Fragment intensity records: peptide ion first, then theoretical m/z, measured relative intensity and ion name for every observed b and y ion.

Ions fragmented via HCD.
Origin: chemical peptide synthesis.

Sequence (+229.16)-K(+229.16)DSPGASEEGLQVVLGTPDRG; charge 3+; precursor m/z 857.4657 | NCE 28
232.140	13 (y2)
351.731	65 (b2(2+))
395.247	12 (b3(2+))
444.220	22 (y4)
472.284	6 (b5(2+))
507.803	16 (b6(2+))
545.268	10 (y5)
551.319	11 (b7(2+))
602.289	53 (y6)
615.840	24 (b8(2+))
680.361	42 (b9(2+))
702.455	7 (b2)
708.872	42 (b10(2+))
715.373	44 (y7)
765.414	54 (b11(2+))
789.487	5 (b3)
814.442	47 (y8)
829.443	100 (b12(2+))
878.978	72 (b13(2+))
891.455	4 (y18(2+))
913.510	30 (y9)
928.512	53 (b14(2+))
985.054	27 (b15(2+))
1013.565	6 (b16(2+))
1014.598	6 (b6)
1041.569	23 (y10)
1064.089	8 (b17(2+))
1154.653	3 (y11)
1211.674	13 (y12)
1230.673	3 (b8)
1340.717	5 (y13)
1359.716	3 (b9)
1529.821	2 (b11)
1868.935	2 (y19)

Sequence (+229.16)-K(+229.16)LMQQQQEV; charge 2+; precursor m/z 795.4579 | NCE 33
118.086	3 (y1)
375.187	6 (y3)
480.309	15 (b4(2+))
544.339	33 (b5(2+))
587.428	16 (b1)
608.368	80 (b6(2+))
672.397	98 (b7(2+))
700.512	10 (b2)
736.918	100 (b8(2+))
831.553	12 (b3)
959.611	17 (b4)
1087.670	18 (b5)
1215.728	14 (b6)

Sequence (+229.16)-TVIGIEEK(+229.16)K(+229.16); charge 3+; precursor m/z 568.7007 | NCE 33
331.218	58 (b1)
367.270	51 (y2(2+))
376.276	36 (y1)
430.286	63 (b2)
431.792	65 (y3(2+))
496.313	26 (y4(2+))
543.370	43 (b3)
552.855	15 (y5(2+))
581.366	100 (y6(2+))
600.392	26 (b4)
637.908	89 (y7(2+))
664.913	23 (b8(2+))
687.442	75 (y8(2+))
713.476	13 (b5)
733.534	8 (y2)
842.518	15 (b6)
971.561	11 (b7)
1161.724	7 (y6)

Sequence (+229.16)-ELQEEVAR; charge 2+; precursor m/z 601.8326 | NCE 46
175.119	100 (y1)
246.156	13 (y2)
345.224	27 (y3)
359.213	63 (b1)
472.297	50 (b2)
474.267	21 (y4)
600.355	58 (b3)
603.310	8 (y5)
729.398	63 (b4)
731.368	7 (y6)
844.452	22 (y7)
858.441	43 (b5)
957.509	4 (b6)